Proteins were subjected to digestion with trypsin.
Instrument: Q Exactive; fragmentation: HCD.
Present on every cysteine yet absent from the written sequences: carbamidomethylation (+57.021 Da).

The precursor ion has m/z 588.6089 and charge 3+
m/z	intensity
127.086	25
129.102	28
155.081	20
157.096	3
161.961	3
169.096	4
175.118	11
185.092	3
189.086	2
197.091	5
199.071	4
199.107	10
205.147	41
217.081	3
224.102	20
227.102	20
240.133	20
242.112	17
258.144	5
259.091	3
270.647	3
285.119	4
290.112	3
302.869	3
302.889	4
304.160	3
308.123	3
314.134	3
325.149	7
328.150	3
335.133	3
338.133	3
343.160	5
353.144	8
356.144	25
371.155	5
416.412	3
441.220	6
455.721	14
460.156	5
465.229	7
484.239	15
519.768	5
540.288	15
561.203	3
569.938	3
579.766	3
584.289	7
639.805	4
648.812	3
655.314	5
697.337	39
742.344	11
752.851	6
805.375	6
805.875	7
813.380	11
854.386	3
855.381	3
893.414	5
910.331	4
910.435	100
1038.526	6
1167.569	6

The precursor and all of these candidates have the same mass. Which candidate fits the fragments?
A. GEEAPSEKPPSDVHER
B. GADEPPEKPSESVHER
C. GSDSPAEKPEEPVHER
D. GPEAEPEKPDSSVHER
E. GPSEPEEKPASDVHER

Answer: E (GPSEPEEKPASDVHER).

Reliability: secure, 99%
Assigned peaks: 127.086 a2+, 155.081 b2+, 157.096 PS-CO internal, 169.096 PA internal, 175.118 y1+, 185.092 PS internal, 189.086 SE-CO internal, 199.071 SE-H2O internal, 199.107 EP-CO internal, 217.081 SE internal, 224.102 b3-H2O+, 227.102 EP internal, 240.133 EK-H2O internal, 242.112 b3+, 258.144 EK internal, 259.091 EE internal, 270.647 y4++, 304.160 y2+, 314.134 PSE internal, 338.133 EPE-H2O internal, 343.160 a4+, 353.144 b4-H2O+, 356.144 EPE internal, 371.155 b4+, 441.220 y3+, 455.721 y8++, 484.239 PEEK internal, 519.768 y9++, 540.288 y4+, 584.289 y10++, 639.805 y11-H2O++, 648.812 y11++, 655.314 y5+, 697.337 y12++, 742.344 y6+, 752.851 y13-H2O++, 805.375 y14++, 805.875 y14++ isotope, 813.380 y7+, 854.386 b8+, 855.381 b8+ isotope, 893.414 y8-NH3+, 910.435 y8+, 1038.526 y9+, 1167.569 y10+